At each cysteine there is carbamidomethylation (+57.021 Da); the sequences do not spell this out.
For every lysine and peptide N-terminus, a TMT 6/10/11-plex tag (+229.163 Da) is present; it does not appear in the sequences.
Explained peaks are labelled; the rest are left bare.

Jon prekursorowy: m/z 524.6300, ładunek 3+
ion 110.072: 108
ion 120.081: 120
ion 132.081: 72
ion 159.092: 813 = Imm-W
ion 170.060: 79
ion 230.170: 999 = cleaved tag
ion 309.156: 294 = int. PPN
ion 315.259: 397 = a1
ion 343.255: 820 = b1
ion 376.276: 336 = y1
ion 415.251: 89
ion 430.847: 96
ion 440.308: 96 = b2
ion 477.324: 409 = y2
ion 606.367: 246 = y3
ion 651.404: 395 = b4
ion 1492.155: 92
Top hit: IPPNWEETK
Chance of being right: 0.99
PTMs: only the fixed ones
Molecular formula: C67[13C]8H116N14[15N]2O20
Precursor error: -5.0 ppm
Bond coverage: 6 of 8
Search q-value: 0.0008
Taxon: Danio rerio
Neutral mass: 1570.868 Da
Residues whose order the peaks leave open: P3-N4, W5-E6

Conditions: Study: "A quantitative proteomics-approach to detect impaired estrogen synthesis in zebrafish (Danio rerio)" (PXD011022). The analysed material came from Danio rerio. Sample details: material: testis; time: 21 days exposure. Proteolysis was carried out with trypsin. The measurements were made on Q Exactive.